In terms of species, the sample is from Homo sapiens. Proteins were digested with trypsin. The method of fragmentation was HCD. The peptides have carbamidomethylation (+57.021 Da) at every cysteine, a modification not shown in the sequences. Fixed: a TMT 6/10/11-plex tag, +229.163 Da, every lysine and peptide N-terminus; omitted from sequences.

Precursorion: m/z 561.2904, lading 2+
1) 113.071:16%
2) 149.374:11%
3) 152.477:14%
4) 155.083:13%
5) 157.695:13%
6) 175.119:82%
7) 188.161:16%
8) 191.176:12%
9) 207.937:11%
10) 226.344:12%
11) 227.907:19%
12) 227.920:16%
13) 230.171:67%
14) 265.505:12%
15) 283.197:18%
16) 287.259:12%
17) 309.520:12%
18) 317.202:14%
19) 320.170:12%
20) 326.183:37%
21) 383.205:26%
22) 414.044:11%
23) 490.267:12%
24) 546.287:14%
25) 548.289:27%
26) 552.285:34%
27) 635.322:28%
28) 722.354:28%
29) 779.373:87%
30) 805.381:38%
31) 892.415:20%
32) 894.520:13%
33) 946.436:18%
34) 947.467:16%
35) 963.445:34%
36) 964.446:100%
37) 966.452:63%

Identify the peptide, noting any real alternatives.
SSGSSSGPAR (98%)

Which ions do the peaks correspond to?
mz,ion
175.119,y1
805.381,y9
317.202,b1
548.289,b4
635.322,b5
722.354,b6
779.373,b7
947.467,b9
326.183,y3-NH3
383.205,y4-NH3
552.285,prec-H2O++
155.083,int GP
230.171,tag ion

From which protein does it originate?
Zinc finger protein 318 (ZNF318, Q5VUA4), residues 28 to 37.

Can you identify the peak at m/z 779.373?
Identity of m/z 779.373: b7 - the first 7 residues (SSGSSSG), charge 1+.

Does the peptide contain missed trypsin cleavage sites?
No.

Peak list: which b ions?
b1, b4, b5, b6, b7 and b9.